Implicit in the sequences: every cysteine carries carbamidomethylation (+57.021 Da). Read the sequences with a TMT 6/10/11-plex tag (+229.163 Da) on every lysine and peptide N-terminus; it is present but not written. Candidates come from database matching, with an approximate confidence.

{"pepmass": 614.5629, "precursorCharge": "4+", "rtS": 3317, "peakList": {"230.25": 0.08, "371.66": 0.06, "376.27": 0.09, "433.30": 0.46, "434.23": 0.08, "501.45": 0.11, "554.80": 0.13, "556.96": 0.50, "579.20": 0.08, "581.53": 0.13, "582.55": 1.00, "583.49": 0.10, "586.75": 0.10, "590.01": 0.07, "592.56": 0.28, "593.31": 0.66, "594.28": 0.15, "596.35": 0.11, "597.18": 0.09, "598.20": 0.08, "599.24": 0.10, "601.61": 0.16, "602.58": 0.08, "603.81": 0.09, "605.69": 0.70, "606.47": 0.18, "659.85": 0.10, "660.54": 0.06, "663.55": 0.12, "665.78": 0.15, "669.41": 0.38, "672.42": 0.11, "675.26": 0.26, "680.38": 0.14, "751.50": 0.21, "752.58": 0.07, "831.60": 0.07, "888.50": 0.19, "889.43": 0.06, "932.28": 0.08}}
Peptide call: THTGEKPYECNSCGK
Estimated confidence: high
Elemental formula: C95[13C]12H170N25[15N]3O33S2; Explained intensity: 53%; Backbone bonds with an ion: 8 of 14; Source protein: Zinc finger protein 250 (ZNF250, P15622); Position in protein: 500-514; Protein's organism: Homo sapiens; Neutral mass: 2454.222 Da; Order taken from the database: T1-K6, Y8-E9
Peak labels: 376.27 (y1); 433.30 (y2); 434.23 (y2 isotope); 501.45 (b9+++); 554.80 (b10+++); 556.96 (b6++); 593.31 (y3); 594.28 (y3 isotope); 596.35 (b7-H2O++); 605.69 (b7++); 672.42 (y9++); 675.26 (b13+++); 680.38 (y4); 751.50 (b9++); 831.60 (b10++); 888.50 (b11++); 932.28 (b12++)

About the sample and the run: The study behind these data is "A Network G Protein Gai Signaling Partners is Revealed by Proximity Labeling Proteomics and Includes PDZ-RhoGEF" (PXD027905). The sample was sourced from Homo sapiens. Digest: trypsin. Fragment spectra were generated by CID and measured on Orbitrap Fusion. Fragment tolerance: 0.5 m/z.